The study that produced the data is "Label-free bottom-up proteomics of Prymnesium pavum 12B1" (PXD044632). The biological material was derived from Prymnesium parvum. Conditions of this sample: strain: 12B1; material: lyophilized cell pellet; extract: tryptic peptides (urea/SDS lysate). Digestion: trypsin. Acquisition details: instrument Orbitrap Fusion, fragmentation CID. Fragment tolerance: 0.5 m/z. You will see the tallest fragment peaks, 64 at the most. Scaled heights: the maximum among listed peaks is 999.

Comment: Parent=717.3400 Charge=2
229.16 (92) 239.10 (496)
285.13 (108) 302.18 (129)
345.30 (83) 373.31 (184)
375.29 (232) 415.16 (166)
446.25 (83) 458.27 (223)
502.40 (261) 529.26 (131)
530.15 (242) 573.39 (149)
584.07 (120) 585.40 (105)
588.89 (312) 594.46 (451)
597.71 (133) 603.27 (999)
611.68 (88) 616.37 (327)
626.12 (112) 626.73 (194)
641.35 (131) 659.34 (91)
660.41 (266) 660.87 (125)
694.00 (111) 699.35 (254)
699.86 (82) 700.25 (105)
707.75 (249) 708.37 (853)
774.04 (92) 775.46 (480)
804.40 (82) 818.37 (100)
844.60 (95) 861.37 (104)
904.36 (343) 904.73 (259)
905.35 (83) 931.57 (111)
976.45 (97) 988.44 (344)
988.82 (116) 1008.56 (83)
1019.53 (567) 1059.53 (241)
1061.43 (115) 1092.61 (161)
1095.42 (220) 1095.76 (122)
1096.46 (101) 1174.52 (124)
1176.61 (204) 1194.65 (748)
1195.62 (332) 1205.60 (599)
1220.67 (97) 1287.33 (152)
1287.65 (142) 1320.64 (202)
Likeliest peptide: IDWDEDSAELLK
Estimated confidence: secure
PTMs: none
Chemical formula: C63H96N14O24
Calculated mass: 1432.6722 Da
Error: -4.7 ppm
Explained intensity: 47%
Protein match: Uncharacterized protein (AB1Y20_004195, A0AB34J706)
Residues: 240-251
Species: Prymnesium parvum
Measured neutral mass: 1432.665 Da
What each peak is:
229.16	b2+
373.31	y3+
415.16	b3+
502.40	y4+
530.15	b4+
573.39	y5+
594.46	y10-H2O++
603.27	y10++
641.35	b5-H2O+
659.34	b5+
660.41	y6+
660.87	y11++
708.37	parent-H2O++
775.46	y7+
861.37	b7+
904.36	y8+
1019.53	y9+
1061.43	b9+
1174.52	b10+
1205.60	y10+
1287.65	b11+
1320.64	y11+